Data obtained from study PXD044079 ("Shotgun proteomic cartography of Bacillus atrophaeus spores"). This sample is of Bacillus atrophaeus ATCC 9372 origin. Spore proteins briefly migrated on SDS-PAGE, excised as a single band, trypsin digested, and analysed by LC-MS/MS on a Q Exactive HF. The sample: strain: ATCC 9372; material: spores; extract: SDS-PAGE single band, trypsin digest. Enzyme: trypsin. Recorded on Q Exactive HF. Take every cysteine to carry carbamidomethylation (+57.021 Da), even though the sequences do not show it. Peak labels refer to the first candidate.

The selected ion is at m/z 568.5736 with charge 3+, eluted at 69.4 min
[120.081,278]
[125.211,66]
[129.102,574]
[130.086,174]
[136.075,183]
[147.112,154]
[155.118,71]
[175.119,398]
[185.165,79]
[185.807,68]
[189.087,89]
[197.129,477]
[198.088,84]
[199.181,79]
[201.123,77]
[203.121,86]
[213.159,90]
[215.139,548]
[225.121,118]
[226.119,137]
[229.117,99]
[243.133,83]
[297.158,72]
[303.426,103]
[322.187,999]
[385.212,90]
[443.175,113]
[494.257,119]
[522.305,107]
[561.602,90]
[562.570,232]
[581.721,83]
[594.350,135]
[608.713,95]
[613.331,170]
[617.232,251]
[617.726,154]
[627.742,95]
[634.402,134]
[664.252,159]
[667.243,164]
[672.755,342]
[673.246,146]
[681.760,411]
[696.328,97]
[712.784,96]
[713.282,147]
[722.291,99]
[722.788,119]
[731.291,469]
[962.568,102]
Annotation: 147.112 is y1 +K; 494.257 is y4 +PYS; 581.721 is y9 2+; 617.232 is y10 2+ +A; 681.760 is y11 2+ +E; 731.291 is y12 2+ +V; 243.133 is b2 +EL; 613.331 is b6; 129.102 is y1-H2O; 130.086 is y1-NH3; 608.713 is y10-NH3 2+; 672.755 is y11-H2O 2+; 673.246 is y11-NH3 2+; 722.291 is y12-H2O 2+; 722.788 is y12-NH3 2+; 225.121 is b2-H2O; 443.175 is b8-H2O 2+; 215.139 is a2; 562.570 is p-H2O 3+; 185.165 is internal-LV-CO; 201.123 is internal-VE-CO; 213.159 is internal-LV; 229.117 is internal-VE; 120.081 is imm F; 136.075 is imm Y
Candidates, best first:
1. ELVEAAHDFCPYSK + a calcium ion in place of two protons (+37.947 Da) (site open)	very likely
From protein: Organic hydroperoxide resistance reductase B (BATR1942_04270, A0ABM5LV27); Neutral mass: 1702.699 Da